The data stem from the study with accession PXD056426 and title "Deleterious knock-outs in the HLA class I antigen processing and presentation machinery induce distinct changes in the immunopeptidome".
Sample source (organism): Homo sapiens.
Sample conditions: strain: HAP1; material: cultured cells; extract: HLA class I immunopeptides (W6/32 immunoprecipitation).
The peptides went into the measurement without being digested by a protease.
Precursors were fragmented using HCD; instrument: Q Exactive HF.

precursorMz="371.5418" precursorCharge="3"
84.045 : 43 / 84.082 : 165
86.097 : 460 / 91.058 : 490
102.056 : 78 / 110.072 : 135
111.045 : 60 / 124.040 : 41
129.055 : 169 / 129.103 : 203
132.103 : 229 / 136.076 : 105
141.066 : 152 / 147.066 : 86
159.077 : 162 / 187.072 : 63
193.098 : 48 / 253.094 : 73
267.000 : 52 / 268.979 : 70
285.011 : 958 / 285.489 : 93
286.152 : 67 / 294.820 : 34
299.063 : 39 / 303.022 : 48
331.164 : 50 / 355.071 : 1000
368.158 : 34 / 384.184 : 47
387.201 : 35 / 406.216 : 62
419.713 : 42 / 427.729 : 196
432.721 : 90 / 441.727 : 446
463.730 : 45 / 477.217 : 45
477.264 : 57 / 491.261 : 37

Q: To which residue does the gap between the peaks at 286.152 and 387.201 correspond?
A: Observed difference: 101.049. Matching residue: threonine (T). Residue mass: 101.048.

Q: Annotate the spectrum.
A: y1 +L 132.103, b2 +RE 286.152, b3 +T 387.201, b7 2+ 441.727, b8 2+ +V 491.261, b7-H2O 2+ 432.721, internal ETH 368.158, imm. E-H2O 84.045, imm. K-NH3 84.082, imm. L/I 86.097, imm. E 102.056, imm. H 110.072

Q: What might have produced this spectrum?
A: RETKETHVL
ID confidence: 98%

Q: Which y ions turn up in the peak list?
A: y1.

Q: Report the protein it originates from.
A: Cadherin EGF LAG seven-pass G-type receptor 1 (CELSR1, Q9NYQ6), residues 313 to 321.

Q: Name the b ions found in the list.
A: b2, b3, b7 and b8.